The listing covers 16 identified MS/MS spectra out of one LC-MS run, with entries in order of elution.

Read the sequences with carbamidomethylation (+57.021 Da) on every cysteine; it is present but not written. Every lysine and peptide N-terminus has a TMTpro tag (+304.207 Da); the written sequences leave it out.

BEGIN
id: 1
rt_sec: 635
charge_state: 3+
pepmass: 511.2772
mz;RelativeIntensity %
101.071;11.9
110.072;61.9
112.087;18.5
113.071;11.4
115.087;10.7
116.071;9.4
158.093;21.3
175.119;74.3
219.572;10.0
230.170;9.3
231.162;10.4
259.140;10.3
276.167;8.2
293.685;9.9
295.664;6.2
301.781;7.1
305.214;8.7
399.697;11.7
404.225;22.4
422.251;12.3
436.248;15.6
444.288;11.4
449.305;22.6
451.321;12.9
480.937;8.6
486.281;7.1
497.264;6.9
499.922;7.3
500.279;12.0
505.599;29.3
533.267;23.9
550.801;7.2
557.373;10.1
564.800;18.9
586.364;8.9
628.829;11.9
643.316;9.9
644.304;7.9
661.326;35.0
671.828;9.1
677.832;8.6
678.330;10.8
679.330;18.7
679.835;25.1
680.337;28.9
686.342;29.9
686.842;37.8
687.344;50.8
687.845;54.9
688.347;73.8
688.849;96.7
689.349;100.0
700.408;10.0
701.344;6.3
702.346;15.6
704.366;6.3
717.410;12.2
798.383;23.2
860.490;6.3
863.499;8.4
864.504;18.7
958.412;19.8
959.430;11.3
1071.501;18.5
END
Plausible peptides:
- RICHQEQTR, probability 99%
Intensity explained: 39%
Peak assignments: immonium Q (101.07); immonium H (110.07); immonium R-17 (112.09); y1-17 (158.09); y1 (175.12); b1^2 (231.16); y2-17 (259.14); y2 (276.17); intact tag (305.21); y6^2 (399.70); y3 (404.23); b4^2 (436.25); b5^2 (500.28); prec-17^3 (505.60); y4 (533.27); b2-17 (557.37); b6^2 (564.80); b7^2 (628.83); y5-18 (643.32); y5-17 (644.30); y5 (661.33); b3-17 (717.41); y6 (798.38); y7 (958.41); y8 (1071.50)

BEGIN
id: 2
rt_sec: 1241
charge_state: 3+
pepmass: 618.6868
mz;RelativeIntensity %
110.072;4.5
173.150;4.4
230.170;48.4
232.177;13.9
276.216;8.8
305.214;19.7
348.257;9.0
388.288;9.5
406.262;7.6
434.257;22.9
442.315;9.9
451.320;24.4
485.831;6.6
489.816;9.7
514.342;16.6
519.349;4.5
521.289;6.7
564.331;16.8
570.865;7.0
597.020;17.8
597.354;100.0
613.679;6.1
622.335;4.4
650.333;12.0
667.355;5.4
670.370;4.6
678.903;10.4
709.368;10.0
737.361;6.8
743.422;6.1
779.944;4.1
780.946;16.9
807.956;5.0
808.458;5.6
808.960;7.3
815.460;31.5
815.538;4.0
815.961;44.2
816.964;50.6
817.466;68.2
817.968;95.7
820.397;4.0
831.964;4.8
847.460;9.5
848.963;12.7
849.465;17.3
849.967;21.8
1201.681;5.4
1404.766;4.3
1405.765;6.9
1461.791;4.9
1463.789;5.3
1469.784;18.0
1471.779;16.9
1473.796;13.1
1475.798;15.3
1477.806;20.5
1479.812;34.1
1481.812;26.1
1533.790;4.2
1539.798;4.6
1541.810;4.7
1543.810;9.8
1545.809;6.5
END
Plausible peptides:
- ESESM[Oxidation]SKK, probability 90%
Intensity explained: 23%
Peak assignments: intact tag (305.21); a1 (406.26); b1 (434.26); y2^2 (442.32); y1 (451.32); y3^2 (485.83); b2 (521.29); prec-64^3 (597.35); a3 (622.34); b3 (650.33); a4 (709.37); b4 (737.36); b5-64 (820.40)

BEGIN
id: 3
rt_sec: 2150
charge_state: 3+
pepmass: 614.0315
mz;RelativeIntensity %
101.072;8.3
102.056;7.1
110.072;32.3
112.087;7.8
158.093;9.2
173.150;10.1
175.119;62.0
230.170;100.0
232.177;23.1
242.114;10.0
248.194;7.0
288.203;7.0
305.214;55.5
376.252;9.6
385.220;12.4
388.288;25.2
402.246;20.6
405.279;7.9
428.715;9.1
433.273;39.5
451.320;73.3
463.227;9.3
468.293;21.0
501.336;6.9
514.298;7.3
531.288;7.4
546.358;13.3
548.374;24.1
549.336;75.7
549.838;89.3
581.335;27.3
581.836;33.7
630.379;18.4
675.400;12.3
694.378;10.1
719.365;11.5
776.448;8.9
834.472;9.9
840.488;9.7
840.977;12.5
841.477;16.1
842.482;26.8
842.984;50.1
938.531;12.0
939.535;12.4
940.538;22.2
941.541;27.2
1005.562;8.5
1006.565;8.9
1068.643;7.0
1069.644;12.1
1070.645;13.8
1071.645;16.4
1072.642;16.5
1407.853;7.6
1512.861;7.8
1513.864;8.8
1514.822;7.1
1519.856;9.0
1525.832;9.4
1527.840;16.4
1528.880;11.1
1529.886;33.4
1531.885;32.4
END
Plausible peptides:
- QIETTKENIR, probability 90%
Intensity explained: 21%
Peak assignments: immonium Q (101.07); immonium E (102.06); immonium R-17 (112.09); y1-17 (158.09); y1 (175.12); y2 (288.20); intact tag (305.21); y3-17 (385.22); y3 (402.25); a1 (405.28); b1 (433.27); y4 (531.29); b2 (546.36); b3 (675.40); b4 (776.45)

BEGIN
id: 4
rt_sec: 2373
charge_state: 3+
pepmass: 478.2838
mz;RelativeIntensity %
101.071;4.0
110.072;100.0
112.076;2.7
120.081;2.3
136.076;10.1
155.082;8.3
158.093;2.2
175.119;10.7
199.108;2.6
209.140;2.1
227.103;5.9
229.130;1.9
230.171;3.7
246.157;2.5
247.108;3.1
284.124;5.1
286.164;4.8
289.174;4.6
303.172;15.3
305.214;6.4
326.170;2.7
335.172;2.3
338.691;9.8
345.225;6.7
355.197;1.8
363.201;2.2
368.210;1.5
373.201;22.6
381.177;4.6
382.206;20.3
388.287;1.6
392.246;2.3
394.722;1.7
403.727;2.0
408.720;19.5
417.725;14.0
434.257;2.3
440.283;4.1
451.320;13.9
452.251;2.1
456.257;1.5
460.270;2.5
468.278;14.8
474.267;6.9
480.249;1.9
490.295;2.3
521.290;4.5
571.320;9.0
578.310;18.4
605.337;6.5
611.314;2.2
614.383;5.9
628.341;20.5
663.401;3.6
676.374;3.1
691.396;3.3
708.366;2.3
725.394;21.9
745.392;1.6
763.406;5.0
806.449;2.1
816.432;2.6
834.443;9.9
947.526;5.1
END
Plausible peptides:
- SEGIQYK, probability 90%
Intensity explained: 15%
Peak assignments: immonium Q (101.07); immonium Y (136.08); intact tag (305.21); b1 (392.25); y1 (451.32); b2 (521.29); b3 (578.31); y2 (614.38); a4 (663.40); b4 (691.40)
Likely interfering peptide: YHASAIHVPGPEVAR, charge 4, m/z 477.77; its peaks: y1 (175.12); y2 (246.16); y3 (345.23); y4 (474.27); y5 (571.32); b2 (605.34); y6 (628.34); b3 (676.37); y7 (725.39); b4 (763.41); b5 (834.44); b6 (947.53)

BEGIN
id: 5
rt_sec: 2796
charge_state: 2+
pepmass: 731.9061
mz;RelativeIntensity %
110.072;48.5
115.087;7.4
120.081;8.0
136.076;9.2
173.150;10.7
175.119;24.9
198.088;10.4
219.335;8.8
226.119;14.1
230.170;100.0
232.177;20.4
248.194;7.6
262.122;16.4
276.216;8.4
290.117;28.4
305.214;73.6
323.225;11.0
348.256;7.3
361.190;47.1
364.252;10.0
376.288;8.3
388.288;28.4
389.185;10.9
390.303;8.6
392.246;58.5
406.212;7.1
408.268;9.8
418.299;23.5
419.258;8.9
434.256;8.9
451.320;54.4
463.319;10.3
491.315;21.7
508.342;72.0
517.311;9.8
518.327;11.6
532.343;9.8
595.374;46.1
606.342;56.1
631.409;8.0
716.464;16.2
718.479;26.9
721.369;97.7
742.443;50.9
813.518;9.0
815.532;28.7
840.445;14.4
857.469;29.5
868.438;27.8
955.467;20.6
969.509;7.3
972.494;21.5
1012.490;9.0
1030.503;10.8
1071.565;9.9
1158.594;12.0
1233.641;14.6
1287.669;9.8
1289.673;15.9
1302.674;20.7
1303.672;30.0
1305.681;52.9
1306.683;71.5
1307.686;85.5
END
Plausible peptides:
- SVDDFSGK, probability 99%
Intensity explained: 42%
Peak assignments: immonium F (120.08); intact tag (305.21); a1 (364.25); b1 (392.25); y1 (451.32); a2 (463.32); b2 (491.32); y2 (508.34); y3 (595.37); b3 (606.34); b4 (721.37); y4 (742.44); y5-17 (840.45); y5 (857.47); b5 (868.44); b6 (955.47); y6 (972.49); b7 (1012.49); y7 (1071.57)

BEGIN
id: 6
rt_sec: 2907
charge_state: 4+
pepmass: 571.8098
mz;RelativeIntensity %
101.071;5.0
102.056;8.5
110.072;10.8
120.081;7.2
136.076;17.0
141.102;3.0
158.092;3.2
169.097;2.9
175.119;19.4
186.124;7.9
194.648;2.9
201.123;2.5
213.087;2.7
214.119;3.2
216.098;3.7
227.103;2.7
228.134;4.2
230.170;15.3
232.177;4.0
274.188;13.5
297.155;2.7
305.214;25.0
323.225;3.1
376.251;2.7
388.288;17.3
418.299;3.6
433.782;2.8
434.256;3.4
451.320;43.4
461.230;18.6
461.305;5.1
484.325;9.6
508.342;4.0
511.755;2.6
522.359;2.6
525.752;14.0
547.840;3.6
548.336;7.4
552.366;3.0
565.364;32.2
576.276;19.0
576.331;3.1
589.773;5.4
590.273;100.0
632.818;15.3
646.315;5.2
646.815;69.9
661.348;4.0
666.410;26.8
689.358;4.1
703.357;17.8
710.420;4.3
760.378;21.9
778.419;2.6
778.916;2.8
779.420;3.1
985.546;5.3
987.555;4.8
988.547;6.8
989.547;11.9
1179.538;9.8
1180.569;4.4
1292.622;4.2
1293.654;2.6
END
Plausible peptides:
- RGQCDEELINVTNK, probability 99%
Intensity explained: 61%
Peak assignments: immonium Q (101.07); immonium E (102.06); internal NV-28 (186.12); internal VT (201.12); internal NV (214.12); internal TN (216.10); internal IN (228.13); intact tag (305.21); y1 (451.32); b5^2 (461.23); b6^2 (525.75); y2-17 (548.34); y2 (565.36); b7^2 (590.27); b8^2 (646.82); y3 (666.41); b9^2 (703.36); b10^2 (760.38); b7 (1179.54); b8 (1292.62)

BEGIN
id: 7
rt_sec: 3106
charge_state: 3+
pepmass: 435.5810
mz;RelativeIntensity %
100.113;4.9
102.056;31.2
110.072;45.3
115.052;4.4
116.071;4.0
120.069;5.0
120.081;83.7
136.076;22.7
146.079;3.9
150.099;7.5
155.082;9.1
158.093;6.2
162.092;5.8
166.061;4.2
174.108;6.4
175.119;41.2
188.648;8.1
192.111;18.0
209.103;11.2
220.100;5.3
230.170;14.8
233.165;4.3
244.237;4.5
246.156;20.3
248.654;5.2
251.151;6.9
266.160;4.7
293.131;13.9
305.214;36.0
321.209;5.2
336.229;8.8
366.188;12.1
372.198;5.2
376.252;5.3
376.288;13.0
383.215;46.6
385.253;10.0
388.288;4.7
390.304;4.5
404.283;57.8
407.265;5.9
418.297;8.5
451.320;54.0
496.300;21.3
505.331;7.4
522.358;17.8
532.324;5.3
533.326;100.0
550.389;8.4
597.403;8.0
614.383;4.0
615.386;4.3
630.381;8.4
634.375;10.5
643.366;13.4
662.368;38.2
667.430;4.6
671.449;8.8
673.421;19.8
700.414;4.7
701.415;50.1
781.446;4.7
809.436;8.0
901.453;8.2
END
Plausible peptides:
- VEEFIHAR, probability 99%
Intensity explained: 62%
Peak assignments: immonium E (102.06); immonium H (110.07); immonium F (120.08); y1-17 (158.09); y1 (175.12); y3^2 (192.11); internal HA (209.10); y2 (246.16); y4^2 (248.65); internal IH (251.15); intact tag (305.21); y3-17 (366.19); a1 (376.29); y3 (383.22); b1 (404.28); y4 (496.30); a2 (505.33); b2 (533.33); a3 (634.38); y5 (643.37); b3 (662.37); a4 (781.45); b4 (809.44); y7 (901.45)

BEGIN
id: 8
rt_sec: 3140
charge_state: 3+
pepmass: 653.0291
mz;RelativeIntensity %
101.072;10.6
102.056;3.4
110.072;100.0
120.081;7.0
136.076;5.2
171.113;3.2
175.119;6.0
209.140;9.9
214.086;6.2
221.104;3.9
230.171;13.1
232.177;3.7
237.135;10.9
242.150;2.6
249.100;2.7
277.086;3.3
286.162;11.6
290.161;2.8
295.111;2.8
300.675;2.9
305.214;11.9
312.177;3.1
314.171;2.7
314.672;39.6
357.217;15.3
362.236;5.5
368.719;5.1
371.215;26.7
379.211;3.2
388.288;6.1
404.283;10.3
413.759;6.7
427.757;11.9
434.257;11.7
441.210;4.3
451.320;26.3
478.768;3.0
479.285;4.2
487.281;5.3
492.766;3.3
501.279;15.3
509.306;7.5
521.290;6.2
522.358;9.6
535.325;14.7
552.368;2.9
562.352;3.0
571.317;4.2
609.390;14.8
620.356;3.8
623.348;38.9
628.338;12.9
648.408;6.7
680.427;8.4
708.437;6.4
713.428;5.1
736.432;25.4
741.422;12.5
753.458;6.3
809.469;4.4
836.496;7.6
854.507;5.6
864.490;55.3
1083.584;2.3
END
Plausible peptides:
- EHGLIFM[Oxidation]EASAK, probability 99%
Intensity explained: 49%
Peak assignments: immonium E (102.06); immonium H (110.07); immonium F (120.08); internal GL (171.11); internal M[Oxidation]E (277.09); b2^2 (286.16); internal FM[Oxidation] (295.11); intact tag (305.21); b3^2 (314.67); b4^2 (371.22); b5^2 (427.76); b1 (434.26); y1 (451.32); y2 (522.36); b2 (571.32); y3 (609.39); b3 (628.34); y4 (680.43); a4 (713.43); b4 (741.42); y5 (809.47); b5-18 (836.50); b5 (854.51)

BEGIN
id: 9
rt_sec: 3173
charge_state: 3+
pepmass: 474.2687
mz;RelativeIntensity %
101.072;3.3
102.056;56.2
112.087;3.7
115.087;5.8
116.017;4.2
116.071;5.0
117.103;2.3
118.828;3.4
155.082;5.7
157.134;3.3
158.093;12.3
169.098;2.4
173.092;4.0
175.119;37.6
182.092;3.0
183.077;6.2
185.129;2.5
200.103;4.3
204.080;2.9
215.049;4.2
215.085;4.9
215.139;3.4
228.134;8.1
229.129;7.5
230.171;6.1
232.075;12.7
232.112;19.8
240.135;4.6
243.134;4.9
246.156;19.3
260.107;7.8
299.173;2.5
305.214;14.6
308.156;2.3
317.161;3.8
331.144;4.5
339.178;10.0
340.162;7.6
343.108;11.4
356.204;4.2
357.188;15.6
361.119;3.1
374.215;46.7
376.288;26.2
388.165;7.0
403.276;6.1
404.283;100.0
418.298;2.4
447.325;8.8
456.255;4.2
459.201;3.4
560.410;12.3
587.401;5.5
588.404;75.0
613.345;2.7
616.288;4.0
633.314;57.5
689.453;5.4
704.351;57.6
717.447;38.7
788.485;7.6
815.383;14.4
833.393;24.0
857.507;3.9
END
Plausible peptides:
- VALEACVQAR, probability 99%
Intensity explained: 88%
Peak assignments: immonium Q (101.07); immonium E (102.06); immonium R-17 (112.09); internal AL-28 (157.13); y1-17 (158.09); y1 (175.12); internal AL (185.13); internal QA (200.10); internal AC-28 (204.08); internal LE-28 (215.14); internal VQ (228.13); y2-17 (229.13); internal AC (232.08); internal CV-28 (232.11); internal LE (243.13); y2 (246.16); internal CV (260.11); internal VQA (299.17); intact tag (305.21); y5^2 (317.16); internal ACV (331.14); internal EAC-18 (343.11); y3-18 (356.20); y3-17 (357.19); internal EAC (361.12); y3 (374.22); a1 (376.29); internal CVQ (388.17); b1 (404.28); a2 (447.33); y4-17 (456.26); internal ACVQ (459.20); a3 (560.41); b3 (588.40); y5-17 (616.29); y5 (633.31); a4 (689.45); y6 (704.35); b4 (717.45); b5 (788.49); y7-18 (815.38); y7 (833.39)

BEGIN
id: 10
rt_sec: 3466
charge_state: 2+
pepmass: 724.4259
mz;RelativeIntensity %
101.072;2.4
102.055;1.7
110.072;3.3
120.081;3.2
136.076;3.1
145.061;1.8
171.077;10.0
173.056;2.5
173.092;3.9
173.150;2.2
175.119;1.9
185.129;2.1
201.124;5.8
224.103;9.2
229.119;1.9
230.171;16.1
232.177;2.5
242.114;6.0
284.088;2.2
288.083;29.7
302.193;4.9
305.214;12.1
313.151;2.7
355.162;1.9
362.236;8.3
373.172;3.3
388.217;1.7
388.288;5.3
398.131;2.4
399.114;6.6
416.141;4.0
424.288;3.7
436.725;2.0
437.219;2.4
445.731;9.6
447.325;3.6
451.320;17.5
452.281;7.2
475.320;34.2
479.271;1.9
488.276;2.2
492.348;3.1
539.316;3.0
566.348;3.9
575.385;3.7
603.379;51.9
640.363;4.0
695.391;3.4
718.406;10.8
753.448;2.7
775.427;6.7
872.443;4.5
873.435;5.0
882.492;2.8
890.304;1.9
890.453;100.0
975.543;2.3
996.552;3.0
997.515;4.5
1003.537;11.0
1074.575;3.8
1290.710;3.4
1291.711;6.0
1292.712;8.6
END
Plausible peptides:
- FSTLEDK, probability 90%
Intensity explained: 15%
Peak assignments: immonium E (102.06); immonium F (120.08); intact tag (305.21); a1 (424.29); y1 (451.32); b1 (452.28); b2 (539.32); y2 (566.35); b3 (640.36); y3 (695.39); b4 (753.45); b5 (882.49); y6 (996.55); b6 (997.52)

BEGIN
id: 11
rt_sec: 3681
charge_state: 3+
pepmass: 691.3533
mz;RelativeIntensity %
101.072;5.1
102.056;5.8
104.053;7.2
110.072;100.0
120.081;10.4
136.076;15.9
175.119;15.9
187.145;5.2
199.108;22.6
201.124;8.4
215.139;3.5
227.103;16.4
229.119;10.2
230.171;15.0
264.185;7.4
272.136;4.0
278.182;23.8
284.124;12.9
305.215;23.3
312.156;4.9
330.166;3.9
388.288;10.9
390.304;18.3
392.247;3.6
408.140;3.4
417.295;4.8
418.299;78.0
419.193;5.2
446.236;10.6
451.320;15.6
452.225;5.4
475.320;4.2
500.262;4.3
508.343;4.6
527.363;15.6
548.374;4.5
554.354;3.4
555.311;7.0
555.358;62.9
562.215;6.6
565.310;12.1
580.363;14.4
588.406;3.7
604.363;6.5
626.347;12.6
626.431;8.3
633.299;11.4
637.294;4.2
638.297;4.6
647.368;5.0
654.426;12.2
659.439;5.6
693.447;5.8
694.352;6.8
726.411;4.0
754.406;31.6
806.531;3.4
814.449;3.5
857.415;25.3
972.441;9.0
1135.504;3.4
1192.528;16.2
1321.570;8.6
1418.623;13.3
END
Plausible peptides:
- IHVPEGYDYELYNR, probability 99%
Intensity explained: 66%
Peak assignments: immonium E (102.06); immonium H (110.07); immonium Y (136.08); y1 (175.12); internal PE-28 (199.11); internal PE (227.10); y2-17 (272.14); b2^2 (278.18); internal PEG (284.12); intact tag (305.22); a1 (390.30); internal DYE (408.14); b1 (418.30); y3 (452.23); a2 (527.36); b2 (555.36); internal PEGYD (562.22); y4 (565.31); a3 (626.43); b3 (654.43); y5 (694.35); y6 (857.42); y7 (972.44); y8 (1135.50); y9 (1192.53); y10 (1321.57); y11 (1418.62)

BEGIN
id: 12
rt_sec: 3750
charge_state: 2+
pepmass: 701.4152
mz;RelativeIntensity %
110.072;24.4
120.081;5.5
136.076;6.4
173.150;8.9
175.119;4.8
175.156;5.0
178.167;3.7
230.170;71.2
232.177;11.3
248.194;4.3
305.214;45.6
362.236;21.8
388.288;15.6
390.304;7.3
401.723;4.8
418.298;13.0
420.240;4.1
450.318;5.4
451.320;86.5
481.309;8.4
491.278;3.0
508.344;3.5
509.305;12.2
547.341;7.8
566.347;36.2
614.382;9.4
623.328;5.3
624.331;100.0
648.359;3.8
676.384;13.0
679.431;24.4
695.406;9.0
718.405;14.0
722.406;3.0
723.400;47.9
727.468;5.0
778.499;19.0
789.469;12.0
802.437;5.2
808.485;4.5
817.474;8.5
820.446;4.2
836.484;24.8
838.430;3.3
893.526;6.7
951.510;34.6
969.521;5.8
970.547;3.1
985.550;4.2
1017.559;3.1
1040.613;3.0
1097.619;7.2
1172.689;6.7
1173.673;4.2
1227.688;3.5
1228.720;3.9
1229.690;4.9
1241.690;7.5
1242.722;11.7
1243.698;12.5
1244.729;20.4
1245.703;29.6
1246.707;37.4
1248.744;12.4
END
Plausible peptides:
- GFDVIDK, probability 99%
Intensity explained: 51%
Peak assignments: immonium F (120.08); intact tag (305.21); b1 (362.24); y1 (451.32); a2 (481.31); b2 (509.31); y2 (566.35); b3 (624.33); y3 (679.43); a4 (695.41); b4 (723.40); y4 (778.50); a5 (808.49); b5 (836.48); y5 (893.53); b6 (951.51)

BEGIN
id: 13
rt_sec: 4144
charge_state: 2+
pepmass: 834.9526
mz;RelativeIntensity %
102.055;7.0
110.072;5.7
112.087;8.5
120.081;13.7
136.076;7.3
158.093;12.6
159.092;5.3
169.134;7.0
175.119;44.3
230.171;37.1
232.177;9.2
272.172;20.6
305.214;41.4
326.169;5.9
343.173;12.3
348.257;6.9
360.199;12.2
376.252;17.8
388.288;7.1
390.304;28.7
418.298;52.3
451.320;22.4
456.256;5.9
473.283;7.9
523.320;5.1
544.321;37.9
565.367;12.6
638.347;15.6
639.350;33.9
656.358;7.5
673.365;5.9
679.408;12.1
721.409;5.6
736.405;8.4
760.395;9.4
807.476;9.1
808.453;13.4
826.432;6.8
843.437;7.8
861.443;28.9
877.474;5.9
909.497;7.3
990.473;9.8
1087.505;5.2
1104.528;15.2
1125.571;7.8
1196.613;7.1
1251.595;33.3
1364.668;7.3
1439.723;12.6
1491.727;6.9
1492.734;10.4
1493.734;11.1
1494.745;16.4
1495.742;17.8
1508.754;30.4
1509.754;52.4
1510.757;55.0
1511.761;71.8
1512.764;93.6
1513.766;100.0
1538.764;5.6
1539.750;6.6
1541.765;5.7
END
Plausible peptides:
- LFNETSEALGGAR, probability 90%
Intensity explained: 38%
Peak assignments: immonium E (102.06); immonium R-17 (112.09); immonium F (120.08); y1-17 (158.09); y1 (175.12); intact tag (305.21); y4-17 (343.17); y4 (360.20); a1 (390.30); b1 (418.30); y5-17 (456.26); y5 (473.28); y6 (544.32); b2 (565.37); y7 (673.37); b3 (679.41); y8 (760.40); b4 (808.45); prec-17^2 (826.43); y9-18 (843.44); y9 (861.44); b5 (909.50); y11-17 (1087.51); y11 (1104.53); b7 (1125.57); b8 (1196.61); y12 (1251.60)

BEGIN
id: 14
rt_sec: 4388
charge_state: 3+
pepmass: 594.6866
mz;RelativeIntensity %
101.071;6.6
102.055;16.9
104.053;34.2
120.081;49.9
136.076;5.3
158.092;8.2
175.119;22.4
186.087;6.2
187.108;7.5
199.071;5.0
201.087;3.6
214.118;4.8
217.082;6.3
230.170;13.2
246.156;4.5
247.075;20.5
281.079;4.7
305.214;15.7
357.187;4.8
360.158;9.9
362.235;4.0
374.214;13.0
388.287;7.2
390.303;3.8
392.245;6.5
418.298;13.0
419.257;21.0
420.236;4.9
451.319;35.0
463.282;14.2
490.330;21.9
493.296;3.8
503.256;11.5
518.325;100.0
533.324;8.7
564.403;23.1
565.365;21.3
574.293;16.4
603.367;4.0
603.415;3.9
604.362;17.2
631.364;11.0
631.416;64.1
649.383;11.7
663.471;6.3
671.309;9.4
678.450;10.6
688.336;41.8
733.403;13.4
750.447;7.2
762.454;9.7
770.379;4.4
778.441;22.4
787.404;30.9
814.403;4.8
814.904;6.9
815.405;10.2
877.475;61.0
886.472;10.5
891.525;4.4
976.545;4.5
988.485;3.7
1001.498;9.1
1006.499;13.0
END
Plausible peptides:
- DLAEESGLVLK, probability 90%
Intensity explained: 17%
Peak assignments: immonium E (102.06); intact tag (305.21); a1 (392.25); b1 (420.24); y1 (451.32); b2 (533.32); y2 (564.40); b3 (604.36); y3 (663.47); b4 (733.40); prec^2 (891.53); b7-18 (988.49); b7 (1006.50)

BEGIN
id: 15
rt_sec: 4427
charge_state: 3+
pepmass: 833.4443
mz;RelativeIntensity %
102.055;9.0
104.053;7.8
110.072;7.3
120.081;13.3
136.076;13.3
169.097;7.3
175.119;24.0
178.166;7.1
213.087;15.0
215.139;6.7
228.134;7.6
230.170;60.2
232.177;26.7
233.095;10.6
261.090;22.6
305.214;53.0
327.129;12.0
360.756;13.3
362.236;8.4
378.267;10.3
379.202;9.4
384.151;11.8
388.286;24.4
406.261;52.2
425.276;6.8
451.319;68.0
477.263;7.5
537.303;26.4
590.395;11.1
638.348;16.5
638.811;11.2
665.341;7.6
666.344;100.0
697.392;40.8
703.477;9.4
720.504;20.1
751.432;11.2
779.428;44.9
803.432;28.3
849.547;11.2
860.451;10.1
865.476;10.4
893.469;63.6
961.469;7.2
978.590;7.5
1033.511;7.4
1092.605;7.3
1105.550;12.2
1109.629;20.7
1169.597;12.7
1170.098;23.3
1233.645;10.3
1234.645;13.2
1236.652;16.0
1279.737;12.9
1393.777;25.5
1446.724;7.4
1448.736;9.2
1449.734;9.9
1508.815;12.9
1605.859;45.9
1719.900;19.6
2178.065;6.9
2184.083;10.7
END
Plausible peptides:
- TMEINPDNGIMEELRK, probability 99%
Intensity explained: 70%
Peak assignments: immonium E (102.06); immonium M (104.05); internal PD (213.09); internal IN (228.13); internal ME-28 (233.10); internal ME (261.09); intact tag (305.21); internal NPD (327.13); y3^2 (360.76); a1 (378.27); internal PDNG (384.15); b1 (406.26); y4^2 (425.28); y1 (451.32); b2 (537.30); y2-17 (590.40); a3 (638.35); b3 (666.34); y9^2 (697.39); y3-17 (703.48); y3 (720.50); a4 (751.43); b4 (779.43); y11^2 (803.43); y4 (849.55); y12^2 (860.45); a5 (865.48); b5 (893.47); y5 (978.59); y6-17 (1092.61); b7 (1105.55); y6 (1109.63); y8 (1279.74); y9 (1393.78); y10 (1508.82); y11 (1605.86); y12 (1719.90)

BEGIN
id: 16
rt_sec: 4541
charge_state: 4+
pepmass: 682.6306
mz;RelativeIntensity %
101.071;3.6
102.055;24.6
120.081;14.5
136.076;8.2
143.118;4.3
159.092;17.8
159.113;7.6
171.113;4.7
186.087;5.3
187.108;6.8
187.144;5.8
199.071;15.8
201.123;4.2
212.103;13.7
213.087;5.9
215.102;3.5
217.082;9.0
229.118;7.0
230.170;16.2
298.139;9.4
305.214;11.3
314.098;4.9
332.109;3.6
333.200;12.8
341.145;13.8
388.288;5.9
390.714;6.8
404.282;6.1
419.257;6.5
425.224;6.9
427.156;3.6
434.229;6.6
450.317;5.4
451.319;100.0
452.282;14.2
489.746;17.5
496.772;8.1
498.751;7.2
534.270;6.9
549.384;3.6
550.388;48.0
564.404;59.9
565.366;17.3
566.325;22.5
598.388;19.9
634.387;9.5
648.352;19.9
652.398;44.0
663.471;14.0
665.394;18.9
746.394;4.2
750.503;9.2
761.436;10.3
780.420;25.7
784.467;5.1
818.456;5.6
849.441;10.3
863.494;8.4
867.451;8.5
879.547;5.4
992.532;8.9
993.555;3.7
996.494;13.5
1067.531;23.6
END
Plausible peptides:
- FISPNEVSVETIDGGNTIVK, probability 90%
Intensity explained: 38%
Peak assignments: immonium E (102.06); immonium F (120.08); intact tag (305.21); internal PNE (341.15); y1 (451.32); b1 (452.28); y2 (550.39); b2 (565.37); b3-18 (634.39); b3 (652.40); y3 (663.47); b5 (863.49); b6 (992.53)
Likely interfering peptide: NFVDSEAVESVLK, charge 3, m/z 682.38; its peaks: y2 (564.40); b2 (566.33); b3 (665.39); y4 (750.50); b4 (780.42); b5 (867.45); y5 (879.55); b6 (996.49); b7 (1067.53)

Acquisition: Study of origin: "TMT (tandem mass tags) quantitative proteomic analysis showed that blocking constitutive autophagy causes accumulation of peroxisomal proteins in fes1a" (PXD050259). Sample: Arabidopsis thaliana. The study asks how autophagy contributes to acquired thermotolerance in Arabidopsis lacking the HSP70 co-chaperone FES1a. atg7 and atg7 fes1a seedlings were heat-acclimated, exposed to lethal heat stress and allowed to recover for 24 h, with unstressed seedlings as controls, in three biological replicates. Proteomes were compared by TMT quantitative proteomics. The sample was digested using trypsin. Fragment spectra were generated by HCD and measured on Q Exactive HF.